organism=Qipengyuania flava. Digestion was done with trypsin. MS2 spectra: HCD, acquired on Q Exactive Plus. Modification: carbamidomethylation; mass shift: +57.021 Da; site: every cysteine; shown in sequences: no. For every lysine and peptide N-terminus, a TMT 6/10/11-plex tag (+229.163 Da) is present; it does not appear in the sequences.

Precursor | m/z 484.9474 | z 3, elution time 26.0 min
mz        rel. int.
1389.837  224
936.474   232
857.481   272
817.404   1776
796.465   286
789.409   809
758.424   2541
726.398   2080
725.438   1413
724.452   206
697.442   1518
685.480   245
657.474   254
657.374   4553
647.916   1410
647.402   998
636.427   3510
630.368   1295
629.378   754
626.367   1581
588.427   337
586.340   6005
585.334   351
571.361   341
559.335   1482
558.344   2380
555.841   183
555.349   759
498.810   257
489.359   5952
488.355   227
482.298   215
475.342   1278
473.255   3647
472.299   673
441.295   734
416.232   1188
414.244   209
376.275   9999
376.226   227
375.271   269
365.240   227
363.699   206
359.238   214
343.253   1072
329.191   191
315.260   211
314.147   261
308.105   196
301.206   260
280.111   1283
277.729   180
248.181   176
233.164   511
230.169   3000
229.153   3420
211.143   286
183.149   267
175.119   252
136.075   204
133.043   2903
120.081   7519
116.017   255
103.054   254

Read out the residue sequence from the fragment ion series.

For the precursor at m/z 484.9474 in charge state 3+, the neutral mass is 1451.820 Da.

Start at 19.018 (water plus a proton) and follow the y series from the C-terminus:
y1 376.275: +357.257 = K(+229.16)
y2 489.359: +113.084 = L/I
y3 636.427: +147.068 = F
y4 796.465: +160.038 = C(+57.02)
The whole peptide (MH+) lies 656.36 above the last y ion, matching an unresolved gap

b series from the N-terminal end, starting value H+ (1.007):
b1 301.206: +300.199 = A with the terminal +229.16
b2 416.232: +115.026 = D
b3 473.255: +57.023 = G
b4 586.340: +113.085 = L/I
b5 657.374: +71.034 = A
b6 817.404: +160.030 = C(+57.02)
From the last b ion to the whole peptide (MH+ - H2O): 617.41 = an unresolved gap

This spectrum was matched to ADGLACFIK, which has a computed mass of 1451.821 Da. The steps do not tell L from I, so the letters chosen there are not shown by the ladders.

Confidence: 99%
Peaks accounted for: [(376.28, "y1"), (489.36, "y2"), (636.43, "y3"), (796.47, "y4"), (301.21, "b1"), (416.23, "b2"), (473.26, "b3"), (586.34, "b4"), (657.37, "b5"), (817.40, "b6"), (558.34, "a4"), (629.38, "a5"), (789.41, "a6"), (280.11, "internal CF-CO"), (308.11, "internal CF"), (120.08, "F immonium"), (133.04, "C(cam) immonium"), (230.17, "whole tag")]